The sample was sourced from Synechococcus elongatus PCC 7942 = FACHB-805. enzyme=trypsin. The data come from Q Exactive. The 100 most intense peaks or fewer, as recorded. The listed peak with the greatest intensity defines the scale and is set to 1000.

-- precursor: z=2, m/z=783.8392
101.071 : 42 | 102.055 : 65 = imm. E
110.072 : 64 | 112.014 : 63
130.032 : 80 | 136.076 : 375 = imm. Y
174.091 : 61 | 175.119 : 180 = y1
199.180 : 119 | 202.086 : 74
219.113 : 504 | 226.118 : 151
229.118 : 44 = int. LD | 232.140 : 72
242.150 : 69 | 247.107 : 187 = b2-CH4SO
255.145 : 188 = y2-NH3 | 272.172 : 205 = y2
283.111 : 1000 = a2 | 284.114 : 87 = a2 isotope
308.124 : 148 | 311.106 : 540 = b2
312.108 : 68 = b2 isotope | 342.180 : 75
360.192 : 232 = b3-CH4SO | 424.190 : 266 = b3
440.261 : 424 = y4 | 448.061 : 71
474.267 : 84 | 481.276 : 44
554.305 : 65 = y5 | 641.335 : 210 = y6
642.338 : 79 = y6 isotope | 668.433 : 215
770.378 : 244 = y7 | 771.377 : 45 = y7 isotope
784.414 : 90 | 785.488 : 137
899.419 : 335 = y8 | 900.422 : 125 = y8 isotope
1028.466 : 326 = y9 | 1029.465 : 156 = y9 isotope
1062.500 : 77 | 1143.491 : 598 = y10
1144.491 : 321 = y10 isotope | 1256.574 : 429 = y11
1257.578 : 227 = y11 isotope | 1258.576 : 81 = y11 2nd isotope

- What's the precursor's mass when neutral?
  1565.664 Da, obtained as 2 × (m/z − 1.00728).

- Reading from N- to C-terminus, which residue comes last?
  Arginine, i.e. R.

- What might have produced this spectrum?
  M[+15.9949]YLDEEESNPAPR (99%)